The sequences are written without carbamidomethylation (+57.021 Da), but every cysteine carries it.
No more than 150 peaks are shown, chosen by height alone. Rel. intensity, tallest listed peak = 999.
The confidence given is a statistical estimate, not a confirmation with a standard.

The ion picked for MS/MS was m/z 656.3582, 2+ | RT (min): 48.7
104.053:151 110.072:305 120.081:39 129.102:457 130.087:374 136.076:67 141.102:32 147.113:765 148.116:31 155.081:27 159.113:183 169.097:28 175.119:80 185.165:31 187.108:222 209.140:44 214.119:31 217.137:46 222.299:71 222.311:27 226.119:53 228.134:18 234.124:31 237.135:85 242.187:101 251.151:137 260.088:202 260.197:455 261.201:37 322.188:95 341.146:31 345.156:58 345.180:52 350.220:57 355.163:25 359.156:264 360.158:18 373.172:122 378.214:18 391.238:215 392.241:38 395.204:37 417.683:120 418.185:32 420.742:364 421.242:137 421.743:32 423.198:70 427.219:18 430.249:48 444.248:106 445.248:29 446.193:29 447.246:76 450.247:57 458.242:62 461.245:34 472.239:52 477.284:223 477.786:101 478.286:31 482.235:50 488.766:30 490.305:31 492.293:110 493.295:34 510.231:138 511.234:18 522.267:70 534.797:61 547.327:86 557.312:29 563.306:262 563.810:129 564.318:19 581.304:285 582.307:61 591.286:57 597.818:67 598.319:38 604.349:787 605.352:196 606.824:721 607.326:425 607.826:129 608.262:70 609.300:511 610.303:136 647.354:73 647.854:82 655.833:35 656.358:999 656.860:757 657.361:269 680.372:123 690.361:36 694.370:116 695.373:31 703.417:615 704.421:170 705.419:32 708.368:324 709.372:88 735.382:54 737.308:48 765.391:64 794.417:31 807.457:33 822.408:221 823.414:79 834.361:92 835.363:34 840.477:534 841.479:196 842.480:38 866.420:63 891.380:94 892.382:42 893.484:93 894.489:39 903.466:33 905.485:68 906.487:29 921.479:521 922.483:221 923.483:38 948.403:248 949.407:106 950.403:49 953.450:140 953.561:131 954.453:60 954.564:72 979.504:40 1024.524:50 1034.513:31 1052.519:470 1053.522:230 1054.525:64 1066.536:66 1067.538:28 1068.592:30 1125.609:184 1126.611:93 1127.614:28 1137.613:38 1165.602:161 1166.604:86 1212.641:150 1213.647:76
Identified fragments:
147.113 y1
260.197 y2
391.238 y3
490.305 y4
547.327 y5
604.349 y6
703.417 y7
840.477 y8
420.742 y8^2
953.561 y9
477.284 y9^2
1068.592 y10
534.797 y10^2
1125.609 y11
563.306 y11^2
1212.641 y12
606.824 y12^2
187.108 b2
359.156 b4
472.239 b5
609.300 b6
708.368 b7
765.391 b8
822.408 b9
921.479 b10
461.245 b10^2
1052.519 b11
1165.602 b12
129.102 y1-18
130.087 y1-17
242.187 y2-18
597.818 y12-18^2
169.097 b2-18
226.119 b3-18
341.146 b4-18
591.286 b6-18
690.361 b7-18
903.466 b10-18
1034.513 b11-18
159.113 a2
444.248 a5
581.304 a6
680.372 a7
794.417 a9
893.484 a10
1024.524 a11
1137.613 a12
647.354 p-18^2
656.358 p^2
209.140 internal-HV-28
214.119 internal-VGG
237.135 internal-HV
251.151 internal-LH
260.088 internal-SGD
345.156 internal-GGVM
350.220 internal-LHV
373.172 internal-SGDL
423.198 internal-GDLH
104.053 imm M
110.072 imm H
148.116 y1 iso1
261.201 y2 iso1
360.158 b4 iso1
392.241 y3 iso1
421.242 y8^2 iso1
421.743 y8^2 iso2
445.248 a5 iso1
477.786 y9^2 iso1
478.286 y9^2 iso2
563.810 y11^2 iso1
582.307 a6 iso1
598.319 y12-18^2 iso1
605.352 y6 iso1
607.326 y12^2 iso1
607.826 y12^2 iso2
610.303 b6 iso1
647.854 p-18^2 iso1
656.860 p^2 iso1
657.361 p^2 iso2
704.421 y7 iso1
705.419 y7 iso2
709.372 b7 iso1
823.414 b9 iso1
841.479 y8 iso1
842.480 y8 iso2
894.489 a10 iso1
922.483 b10 iso1
923.483 b10 iso2
954.564 y9 iso1
1053.522 b11 iso1
1054.525 b11 iso2
1126.611 y11 iso1
1127.614 y11 iso2
1166.604 b12 iso1
1213.647 y12 iso1
Likeliest peptide: VSGDLHVGGVMLK (prob. 99%)
Mods: none
Calculated monoisotopic mass: 1310.7017 Da
Bonds covered: 12 of 12
Taxon: Homo sapiens
Measured neutral mass: 1310.702 Da
Likely interfering peptide: ALHVAPTTNLGGPECCLR [z=3] - y1 175.119, b3 322.188, b5 492.293, y4 608.262, y5 737.308, y6 834.361, y7 891.380, b9 905.485, y8 948.403

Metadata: In terms of species, the sample is from Homo sapiens. Conditions of this sample: material: bladder tissue; method: LC-MS/MS, Q Exactive HF. The proteins were cleaved with trypsin. The data were collected using HCD fragmentation.